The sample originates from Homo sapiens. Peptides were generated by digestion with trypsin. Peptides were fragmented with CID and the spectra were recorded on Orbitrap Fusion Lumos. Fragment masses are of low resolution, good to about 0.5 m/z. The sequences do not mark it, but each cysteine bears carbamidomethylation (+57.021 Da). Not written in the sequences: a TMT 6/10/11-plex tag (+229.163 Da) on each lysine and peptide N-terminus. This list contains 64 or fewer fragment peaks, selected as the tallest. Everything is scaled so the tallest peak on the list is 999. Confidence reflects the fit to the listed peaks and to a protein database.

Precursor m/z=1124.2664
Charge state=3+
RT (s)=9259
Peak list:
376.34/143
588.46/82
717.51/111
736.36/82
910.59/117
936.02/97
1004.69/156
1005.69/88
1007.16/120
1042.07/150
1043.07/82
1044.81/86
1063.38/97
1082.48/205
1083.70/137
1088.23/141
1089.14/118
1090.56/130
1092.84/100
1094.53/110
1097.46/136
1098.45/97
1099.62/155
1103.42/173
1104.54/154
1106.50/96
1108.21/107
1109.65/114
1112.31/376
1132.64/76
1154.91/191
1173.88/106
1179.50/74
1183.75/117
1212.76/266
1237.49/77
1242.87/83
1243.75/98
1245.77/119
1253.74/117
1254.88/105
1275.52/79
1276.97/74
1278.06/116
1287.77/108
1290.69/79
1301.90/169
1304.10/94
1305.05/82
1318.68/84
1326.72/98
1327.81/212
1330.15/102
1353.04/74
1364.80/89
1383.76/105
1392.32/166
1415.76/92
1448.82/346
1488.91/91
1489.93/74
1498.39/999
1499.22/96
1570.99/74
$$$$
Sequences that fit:
- YTELSSPFVTESQQDALLQGMVELVK (confidence 99%)
Modified residues: only the fixed ones | Elemental formula: C145[13C]8H246N32[15N]2O48S | Calculated mass: 3369.7784 Da | Precursor error: -0.3 ppm | Share of listed intensity explained: 42% | From protein: Nesprin-2 (SYNE2, Q8WXH0) | Protein positions: 4727-4752 | Neutral mass: 3369.777 Da | Order not shown by the fragments: Y1-L4, P7-V9, T10-S12, Q13-A16
Ion assignments: {"1498.39": "b25++", "1448.82": "b24++", "1212.76": "b20++", "1327.81": "b22++", "1392.32": "b23++", "1004.69": "y7", "376.34": "y1", "1007.16": "b16++", "1245.77": "y9", "1253.74": "b9", "910.59": "b6", "1278.06": "b21++", "717.51": "y4", "1173.88": "y19-H2O++", "1254.88": "b9 iso1", "1005.69": "y7 iso1", "1318.68": "b22-H2O++ or y22++", "736.36": "b4", "588.46": "y3", "1132.64": "y8", "1570.99": "b12"}